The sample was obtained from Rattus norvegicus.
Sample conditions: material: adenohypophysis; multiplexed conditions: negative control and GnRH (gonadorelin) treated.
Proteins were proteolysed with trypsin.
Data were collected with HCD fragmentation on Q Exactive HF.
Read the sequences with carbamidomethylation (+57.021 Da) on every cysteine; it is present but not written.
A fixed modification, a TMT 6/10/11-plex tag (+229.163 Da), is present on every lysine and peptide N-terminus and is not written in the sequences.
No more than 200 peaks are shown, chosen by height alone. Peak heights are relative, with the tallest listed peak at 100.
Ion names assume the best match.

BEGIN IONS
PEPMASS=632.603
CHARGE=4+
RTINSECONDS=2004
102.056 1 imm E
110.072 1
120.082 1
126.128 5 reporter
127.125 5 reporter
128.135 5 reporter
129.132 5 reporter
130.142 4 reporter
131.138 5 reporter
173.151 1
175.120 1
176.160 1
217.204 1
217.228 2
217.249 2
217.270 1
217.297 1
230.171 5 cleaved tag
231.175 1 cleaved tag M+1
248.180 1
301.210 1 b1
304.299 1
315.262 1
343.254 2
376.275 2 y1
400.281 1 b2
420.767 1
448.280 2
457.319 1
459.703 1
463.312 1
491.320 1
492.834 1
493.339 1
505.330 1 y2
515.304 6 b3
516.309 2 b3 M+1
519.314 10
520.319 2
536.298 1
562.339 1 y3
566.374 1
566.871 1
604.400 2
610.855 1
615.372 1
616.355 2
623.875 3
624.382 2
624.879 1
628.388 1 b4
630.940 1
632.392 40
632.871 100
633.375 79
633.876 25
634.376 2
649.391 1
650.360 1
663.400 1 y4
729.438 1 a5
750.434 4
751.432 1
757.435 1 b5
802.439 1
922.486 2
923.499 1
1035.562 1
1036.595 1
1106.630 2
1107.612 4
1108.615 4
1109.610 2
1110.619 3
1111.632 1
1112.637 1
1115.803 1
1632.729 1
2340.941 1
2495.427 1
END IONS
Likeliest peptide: AVDLEPPKPSDQETGEK
Confidence: 0.99
Runners-up: none
PTMs: only the fixed ones | Formula: C102[13C]12H186N23[15N]3O37 | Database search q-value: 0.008 | Precursor neutral mass: 2526.383 Da | Order taken from the database: P6-E13